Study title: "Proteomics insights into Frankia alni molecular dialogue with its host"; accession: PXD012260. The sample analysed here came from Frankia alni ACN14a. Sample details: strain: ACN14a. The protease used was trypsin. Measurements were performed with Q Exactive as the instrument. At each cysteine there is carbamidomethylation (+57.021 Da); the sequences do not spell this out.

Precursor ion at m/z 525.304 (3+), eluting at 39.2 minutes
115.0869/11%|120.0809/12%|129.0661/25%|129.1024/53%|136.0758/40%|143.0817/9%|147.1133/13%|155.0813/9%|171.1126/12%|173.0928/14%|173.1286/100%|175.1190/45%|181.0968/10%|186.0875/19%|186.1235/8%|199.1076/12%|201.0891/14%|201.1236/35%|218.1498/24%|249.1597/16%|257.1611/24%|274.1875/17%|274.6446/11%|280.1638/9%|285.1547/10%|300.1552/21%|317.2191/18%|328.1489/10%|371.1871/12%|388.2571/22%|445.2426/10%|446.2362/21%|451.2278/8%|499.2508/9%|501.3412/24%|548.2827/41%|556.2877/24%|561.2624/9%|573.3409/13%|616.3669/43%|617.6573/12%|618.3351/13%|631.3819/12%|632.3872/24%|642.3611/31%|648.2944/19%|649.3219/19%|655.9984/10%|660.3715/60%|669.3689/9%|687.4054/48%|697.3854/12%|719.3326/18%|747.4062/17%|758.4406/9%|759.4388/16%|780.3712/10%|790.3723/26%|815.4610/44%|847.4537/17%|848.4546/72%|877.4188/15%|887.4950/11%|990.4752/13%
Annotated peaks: 129.1024 [y(1)-H2O], 136.0758 [Imm-Y], 147.1133 [y(1)], 201.1236 [y(2)-NH3], 218.1498 [y(2)], 300.1552 [int(ADL)], 317.2191 [y(3)], 388.2571 [y(4)], 445.2426 [int(PIYA)], 501.3412 [y(5)], 573.3409 [b(5)], 616.3669 [y(6)], 618.3351 [y(13)++], 642.3611 [b(6)-H2O], 660.3715 [b(6)], 687.4054 [y(7)], 758.4406 [y(8)], 759.4388 [b(7)], 815.4610 [y(9)], 887.4950 [b(9)]
Rank 1: KPIYASVGAADLAVAK [high]
Modifications: none; Molecular formula: C72H120N18O21; Calculated mass: 1572.8875 Da; Intensity explained: 40%; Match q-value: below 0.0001; Protein's organism: Frankia alni; Measured neutral mass: 1572.890 Da; Order taken from the database: K1-I3, Y4-A5
Likely also present: GKPETLAPMTPFER (3+, m/z 525.27): 175.1190 [y(1)], 186.1235 [b(2)], 451.2278 [y(3)], 548.2827 [y(4)], 697.3854 [b(7)], 780.3712 [y(6)], 877.4188 [y(7)]